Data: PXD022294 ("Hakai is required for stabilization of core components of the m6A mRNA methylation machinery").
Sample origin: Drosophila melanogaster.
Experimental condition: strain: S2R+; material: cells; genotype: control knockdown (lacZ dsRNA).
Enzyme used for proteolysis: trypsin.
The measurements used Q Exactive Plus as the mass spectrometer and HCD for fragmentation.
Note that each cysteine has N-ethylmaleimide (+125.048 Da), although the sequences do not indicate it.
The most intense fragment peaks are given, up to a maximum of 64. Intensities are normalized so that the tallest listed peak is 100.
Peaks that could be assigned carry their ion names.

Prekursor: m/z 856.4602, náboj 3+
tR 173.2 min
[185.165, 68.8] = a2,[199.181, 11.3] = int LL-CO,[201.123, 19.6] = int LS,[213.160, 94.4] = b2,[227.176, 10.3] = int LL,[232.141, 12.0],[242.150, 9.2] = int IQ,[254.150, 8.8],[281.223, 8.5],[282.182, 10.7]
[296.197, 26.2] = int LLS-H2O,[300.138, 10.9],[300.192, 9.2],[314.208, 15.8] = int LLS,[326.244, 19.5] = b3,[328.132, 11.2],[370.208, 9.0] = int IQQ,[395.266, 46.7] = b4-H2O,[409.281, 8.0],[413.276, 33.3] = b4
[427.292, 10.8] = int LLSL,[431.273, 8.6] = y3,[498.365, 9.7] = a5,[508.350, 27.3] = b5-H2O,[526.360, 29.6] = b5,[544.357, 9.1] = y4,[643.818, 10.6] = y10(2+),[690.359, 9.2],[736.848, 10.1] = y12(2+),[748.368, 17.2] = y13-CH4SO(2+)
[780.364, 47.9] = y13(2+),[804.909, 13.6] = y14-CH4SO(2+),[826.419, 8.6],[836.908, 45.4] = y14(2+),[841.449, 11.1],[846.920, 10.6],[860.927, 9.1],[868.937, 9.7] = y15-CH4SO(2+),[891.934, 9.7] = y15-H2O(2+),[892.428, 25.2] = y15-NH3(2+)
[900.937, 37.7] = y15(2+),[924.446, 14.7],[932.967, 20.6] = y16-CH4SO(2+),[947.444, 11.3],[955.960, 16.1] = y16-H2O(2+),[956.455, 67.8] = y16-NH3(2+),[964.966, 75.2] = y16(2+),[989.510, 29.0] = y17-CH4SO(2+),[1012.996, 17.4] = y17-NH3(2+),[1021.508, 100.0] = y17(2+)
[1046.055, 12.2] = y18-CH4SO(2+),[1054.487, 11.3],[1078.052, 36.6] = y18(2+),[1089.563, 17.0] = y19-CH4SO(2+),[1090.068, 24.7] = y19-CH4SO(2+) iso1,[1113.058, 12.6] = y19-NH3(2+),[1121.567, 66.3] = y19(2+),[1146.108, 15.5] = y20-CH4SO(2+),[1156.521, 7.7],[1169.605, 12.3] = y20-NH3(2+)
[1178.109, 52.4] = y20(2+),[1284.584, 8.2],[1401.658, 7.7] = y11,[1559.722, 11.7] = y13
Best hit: VLLSLIQQISADM[Oxidation]TNHNELKQR 99%
Molecular formula: C109H187N33O36S
Calculated monoisotopic mass: 2566.3537 Da
Precursor mass error: +2.0 ppm
Bond coverage: 13 of 21
Protein: Enhancer of mRNA-decapping protein 4 homolog (Ge-1, Q9VKK1)
Taxon: Drosophila melanogaster
Residues the ladder does not order: V1-L2, M13-E18, K20-R22